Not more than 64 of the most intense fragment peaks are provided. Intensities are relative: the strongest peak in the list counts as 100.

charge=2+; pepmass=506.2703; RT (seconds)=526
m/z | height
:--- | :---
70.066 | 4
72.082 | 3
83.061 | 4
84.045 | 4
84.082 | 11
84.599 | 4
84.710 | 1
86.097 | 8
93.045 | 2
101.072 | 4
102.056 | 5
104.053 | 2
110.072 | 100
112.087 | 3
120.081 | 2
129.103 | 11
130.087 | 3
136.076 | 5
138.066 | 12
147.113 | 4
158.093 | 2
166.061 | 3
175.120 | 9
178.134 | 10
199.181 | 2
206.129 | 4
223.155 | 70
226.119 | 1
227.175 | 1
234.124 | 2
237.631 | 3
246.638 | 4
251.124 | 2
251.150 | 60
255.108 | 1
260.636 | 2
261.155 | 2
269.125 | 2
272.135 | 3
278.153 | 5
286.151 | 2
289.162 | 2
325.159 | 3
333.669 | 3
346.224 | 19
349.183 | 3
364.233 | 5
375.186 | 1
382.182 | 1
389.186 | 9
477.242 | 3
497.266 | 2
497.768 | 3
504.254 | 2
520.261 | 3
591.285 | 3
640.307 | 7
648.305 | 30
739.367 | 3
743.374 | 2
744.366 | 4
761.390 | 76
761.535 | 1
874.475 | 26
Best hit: HLLGSSQNR (confident, 99%)
Mods: none | Chemical formula: C41H70N16O14 | Error: +0.3 ppm | Cleavages seen: 7 of 8 | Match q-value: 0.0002 | Order not fixed by the main ion series: S6-Q7
Marked peaks:
175.120: y1
289.162: y2
504.254: y4
591.285: y5
648.305: y6
761.390: y7
874.475: y8
251.150: b2
364.233: b3
158.093: y1-NH3
272.135: y2-NH3
743.374: y7-H2O
744.366: y7-NH3
346.224: b3-H2O
223.155: a2
497.266: prec-H2O 2+
199.181: int LL-CO
227.175: int LL
84.045: imm(Q-NH3)
86.097: imm(L/I)
101.072: imm(Q)
110.072: imm(H)
112.087: imm(R-NH3)
497.768: prec-H2O 2+ isotope
Likely also present: ERPHEQVYQSSR [z=3] - b2 286.151, y3 349.183, y4 477.242, b4 520.261, y5 640.307

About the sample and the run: Peptides were generated by digestion with trypsin. Fragmentation mode: HCD.